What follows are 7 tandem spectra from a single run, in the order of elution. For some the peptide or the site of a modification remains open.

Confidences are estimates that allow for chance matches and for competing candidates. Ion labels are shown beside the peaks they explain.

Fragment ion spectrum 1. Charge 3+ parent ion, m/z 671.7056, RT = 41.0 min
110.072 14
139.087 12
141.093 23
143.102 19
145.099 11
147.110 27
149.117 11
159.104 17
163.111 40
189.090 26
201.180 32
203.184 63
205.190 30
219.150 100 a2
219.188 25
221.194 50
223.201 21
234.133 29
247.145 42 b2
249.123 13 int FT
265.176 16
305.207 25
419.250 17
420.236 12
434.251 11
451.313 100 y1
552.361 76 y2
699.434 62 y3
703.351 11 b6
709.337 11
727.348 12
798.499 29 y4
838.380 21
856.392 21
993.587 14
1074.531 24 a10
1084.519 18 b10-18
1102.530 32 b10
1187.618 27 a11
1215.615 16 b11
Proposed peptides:
1) VFEGNRPTNSIVFTK[iTRAQ8plex], high
Chemical formula: C84[13C]7H145N24[15N]O26
Precursor neutral mass: 2012.095 Da

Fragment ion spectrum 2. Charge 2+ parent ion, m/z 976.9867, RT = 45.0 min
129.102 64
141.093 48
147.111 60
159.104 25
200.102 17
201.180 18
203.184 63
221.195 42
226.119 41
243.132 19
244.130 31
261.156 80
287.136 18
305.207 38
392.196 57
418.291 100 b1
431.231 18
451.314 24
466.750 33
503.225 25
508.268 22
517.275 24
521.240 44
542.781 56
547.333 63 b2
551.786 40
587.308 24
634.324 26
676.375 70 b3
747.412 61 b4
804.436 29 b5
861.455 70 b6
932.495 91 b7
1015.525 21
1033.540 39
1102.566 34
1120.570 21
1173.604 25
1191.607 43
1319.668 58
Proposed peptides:
1) [iTRAQ8plex]-LEEAGGASAGQREGC[Carbamidomethyl]R at M+1, medium
Precursor neutral mass: 1951.959 Da (M+1 peak)

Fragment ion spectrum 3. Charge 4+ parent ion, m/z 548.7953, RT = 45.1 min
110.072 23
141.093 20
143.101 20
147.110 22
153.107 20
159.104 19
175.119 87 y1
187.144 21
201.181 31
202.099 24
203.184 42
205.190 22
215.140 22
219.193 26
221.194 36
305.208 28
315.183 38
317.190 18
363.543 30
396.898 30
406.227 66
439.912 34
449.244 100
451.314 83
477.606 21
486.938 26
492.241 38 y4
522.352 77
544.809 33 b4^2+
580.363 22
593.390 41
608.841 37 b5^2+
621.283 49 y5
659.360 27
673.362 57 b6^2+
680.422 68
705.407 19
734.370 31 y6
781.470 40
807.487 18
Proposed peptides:
1) [iTRAQ8plex]-K[iTRAQ8plex]LAEQELIETSER, carrying a calcium ion in place of two protons (+37.947 Da) at an undetermined site, fairly high
Precursor neutral mass: 2191.152 Da

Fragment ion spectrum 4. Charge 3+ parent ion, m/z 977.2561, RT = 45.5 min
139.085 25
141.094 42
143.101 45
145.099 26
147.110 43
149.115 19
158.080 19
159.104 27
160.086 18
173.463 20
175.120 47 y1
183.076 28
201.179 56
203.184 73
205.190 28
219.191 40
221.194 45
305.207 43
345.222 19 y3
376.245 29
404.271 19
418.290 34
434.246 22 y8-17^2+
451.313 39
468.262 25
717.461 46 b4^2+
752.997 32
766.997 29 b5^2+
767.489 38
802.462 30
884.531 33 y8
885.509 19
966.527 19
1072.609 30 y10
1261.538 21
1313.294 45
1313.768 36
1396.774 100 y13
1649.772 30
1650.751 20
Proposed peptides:
1) [iTRAQ8plex]-YTK[iTRAQ8plex]K[iTRAQ8plex]VPQVSTPTLVEVAR at M+1, fairly high
Chemical formula: C112[13C]21H226N33[15N]3O36
Precursor neutral mass: 2928.746 Da (M+1 peak)

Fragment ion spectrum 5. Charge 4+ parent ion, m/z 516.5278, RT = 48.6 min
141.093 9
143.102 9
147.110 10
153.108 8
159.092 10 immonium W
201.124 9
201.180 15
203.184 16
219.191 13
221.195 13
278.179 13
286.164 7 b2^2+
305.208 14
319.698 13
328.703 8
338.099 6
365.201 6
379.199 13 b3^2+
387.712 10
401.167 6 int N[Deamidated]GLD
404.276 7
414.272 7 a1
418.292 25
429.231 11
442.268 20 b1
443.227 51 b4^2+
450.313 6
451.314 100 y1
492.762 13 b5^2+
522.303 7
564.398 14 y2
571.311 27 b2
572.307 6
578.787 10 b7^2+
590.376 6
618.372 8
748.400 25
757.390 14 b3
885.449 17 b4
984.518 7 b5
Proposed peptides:
1) [iTRAQ8plex]-HEWQVN[Deamidated]GLDDIK[iTRAQ8plex], fairly high
Chemical formula: C78[13C]14H143N23[15N]2O28
Protein match: Cofilin-2 (CFL2, Q5G6V9)
Protein's organism: Sus scrofa
Precursor neutral mass: 2062.082 Da

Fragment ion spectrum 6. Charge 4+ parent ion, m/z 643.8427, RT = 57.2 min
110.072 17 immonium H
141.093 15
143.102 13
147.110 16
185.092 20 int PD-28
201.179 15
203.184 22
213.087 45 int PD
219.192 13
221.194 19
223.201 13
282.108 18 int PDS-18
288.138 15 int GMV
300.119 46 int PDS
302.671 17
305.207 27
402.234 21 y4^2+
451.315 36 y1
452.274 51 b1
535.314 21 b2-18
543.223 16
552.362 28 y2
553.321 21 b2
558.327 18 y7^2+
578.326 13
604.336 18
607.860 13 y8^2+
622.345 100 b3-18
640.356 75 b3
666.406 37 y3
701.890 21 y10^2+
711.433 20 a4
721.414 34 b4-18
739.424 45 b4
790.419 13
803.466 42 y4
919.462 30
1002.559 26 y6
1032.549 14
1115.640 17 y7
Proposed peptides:
1) [iTRAQ8plex]-FTSVPDSMGMVLAQHNTK[iTRAQ8plex] at M+1, high
Chemical formula: C98[13C]14H183N29[15N]2O33S2
Precursor neutral mass: 2571.342 Da (M+1 peak)

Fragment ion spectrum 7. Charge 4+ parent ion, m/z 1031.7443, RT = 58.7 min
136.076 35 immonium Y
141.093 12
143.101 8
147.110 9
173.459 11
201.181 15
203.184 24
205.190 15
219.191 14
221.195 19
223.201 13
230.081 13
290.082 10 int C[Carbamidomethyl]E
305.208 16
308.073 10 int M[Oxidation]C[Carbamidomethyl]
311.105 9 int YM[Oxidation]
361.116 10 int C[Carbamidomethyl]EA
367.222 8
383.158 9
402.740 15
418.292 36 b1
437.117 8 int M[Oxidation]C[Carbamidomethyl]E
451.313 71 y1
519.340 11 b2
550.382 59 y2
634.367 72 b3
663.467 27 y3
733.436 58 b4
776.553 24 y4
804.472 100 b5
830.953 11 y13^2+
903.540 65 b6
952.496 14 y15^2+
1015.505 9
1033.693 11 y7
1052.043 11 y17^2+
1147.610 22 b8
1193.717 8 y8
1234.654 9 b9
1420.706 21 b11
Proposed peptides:
1) [iTRAQ8plex]-LTDVAVEDSGEYM[Oxidation]C[Carbamidomethyl]EAQNEAGSDHC[Carbamidomethyl]GSILIVK[iTRAQ8plex] at M+2, high
Chemical formula: C158[13C]14H277N45[15N]2O63S3
Precursor neutral mass: 4122.948 Da (M+2 peak)

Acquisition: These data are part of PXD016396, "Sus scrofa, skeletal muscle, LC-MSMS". The biological source of the sample is Sus scrofa domesticus. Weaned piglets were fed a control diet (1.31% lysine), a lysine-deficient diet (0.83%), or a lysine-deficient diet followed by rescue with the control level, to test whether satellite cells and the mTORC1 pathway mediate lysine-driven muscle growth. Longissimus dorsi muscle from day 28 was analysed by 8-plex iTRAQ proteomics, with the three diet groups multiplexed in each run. Muscle lysed in SDS/urea buffer with PMSF, reduced with TCEP, alkylated with iodoacetamide, trypsin digested, iTRAQ 8-plex labelled, pooled and fractionated; nano-LC-MS/MS on an Orbitrap instrument. The digest was prepared with trypsin. Run on Orbitrap Fusion, fragmented with HCD.